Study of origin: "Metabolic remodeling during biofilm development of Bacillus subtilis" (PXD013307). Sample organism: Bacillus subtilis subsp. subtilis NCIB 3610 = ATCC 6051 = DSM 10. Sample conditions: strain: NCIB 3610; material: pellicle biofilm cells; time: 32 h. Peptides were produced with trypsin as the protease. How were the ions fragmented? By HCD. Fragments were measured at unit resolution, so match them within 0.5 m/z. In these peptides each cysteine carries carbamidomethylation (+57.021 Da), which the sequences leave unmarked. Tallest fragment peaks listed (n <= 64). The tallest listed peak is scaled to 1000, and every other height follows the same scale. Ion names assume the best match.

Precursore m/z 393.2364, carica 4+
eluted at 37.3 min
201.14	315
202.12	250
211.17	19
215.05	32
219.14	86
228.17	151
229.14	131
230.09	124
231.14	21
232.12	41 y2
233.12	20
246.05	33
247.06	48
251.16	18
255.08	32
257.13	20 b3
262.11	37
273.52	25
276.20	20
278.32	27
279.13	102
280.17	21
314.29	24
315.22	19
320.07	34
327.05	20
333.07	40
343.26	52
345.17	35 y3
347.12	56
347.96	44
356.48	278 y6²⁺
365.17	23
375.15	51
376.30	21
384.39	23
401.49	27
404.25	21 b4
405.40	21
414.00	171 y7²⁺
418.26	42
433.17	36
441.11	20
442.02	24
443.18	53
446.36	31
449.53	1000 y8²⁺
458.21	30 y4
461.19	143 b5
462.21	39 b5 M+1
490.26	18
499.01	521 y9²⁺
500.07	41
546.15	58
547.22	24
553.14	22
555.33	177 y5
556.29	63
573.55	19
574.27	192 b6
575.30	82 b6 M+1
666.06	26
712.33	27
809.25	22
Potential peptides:
1. KAGFGLVADRPLIGR (99%)
Modifications: none
Elemental formula: C71H120N22O18
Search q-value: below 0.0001
Protein: NADH dehydrogenase-like protein YutJ (yutJ, O32117)
Organism: Bacillus subtilis
Neutral mass: 1568.916 Da